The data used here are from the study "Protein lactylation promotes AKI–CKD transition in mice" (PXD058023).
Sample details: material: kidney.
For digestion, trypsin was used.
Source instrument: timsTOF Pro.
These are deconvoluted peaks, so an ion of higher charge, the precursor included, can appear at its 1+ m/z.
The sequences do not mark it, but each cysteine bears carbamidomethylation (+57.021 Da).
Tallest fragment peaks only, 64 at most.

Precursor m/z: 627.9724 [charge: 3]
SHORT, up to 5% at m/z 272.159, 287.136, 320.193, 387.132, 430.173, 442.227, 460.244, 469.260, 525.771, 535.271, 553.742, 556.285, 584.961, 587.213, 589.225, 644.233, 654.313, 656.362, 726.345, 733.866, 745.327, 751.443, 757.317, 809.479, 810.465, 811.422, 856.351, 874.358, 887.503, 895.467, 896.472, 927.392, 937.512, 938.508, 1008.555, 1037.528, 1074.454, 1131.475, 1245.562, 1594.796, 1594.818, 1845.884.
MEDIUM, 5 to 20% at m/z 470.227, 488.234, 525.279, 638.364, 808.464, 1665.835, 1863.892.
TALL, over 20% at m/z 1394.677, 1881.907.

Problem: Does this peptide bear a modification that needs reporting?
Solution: Yes. Mods: lactylation on K4.

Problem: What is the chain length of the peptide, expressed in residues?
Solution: Number of residues: 17.

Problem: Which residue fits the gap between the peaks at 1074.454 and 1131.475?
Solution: The residue mass of glycine (G) is 57.021, which matches the gap of 57.021.

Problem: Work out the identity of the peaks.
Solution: y5 (525.28); y6 +L (638.36); y7 +I (751.44); y8 +G (808.46); y9 +E (937.51); y9^2 (469.26); y10 +A (1008.56); y13 +PCE (1394.68); y14 +K[Lactyl] (1594.80); y15 +A (1665.84); y16^3 +S (584.96); b4 (488.23); b6 +PC (745.33); b7 +E (874.36); b9 +AE (1074.45); b10 +G (1131.48); y9-H2O^2 (460.24); b4-H2O (470.23); b7-H2O (856.35); b8-H2O (927.39); p (1881.91); int AK[Lactyl] (272.16); int PCE (387.13); int PCEAE (587.21); int PCEAEG (644.23)

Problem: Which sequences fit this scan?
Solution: ESAK[Lactyl]PCEAEGILPSHGK
Certainty: highly likely, 85%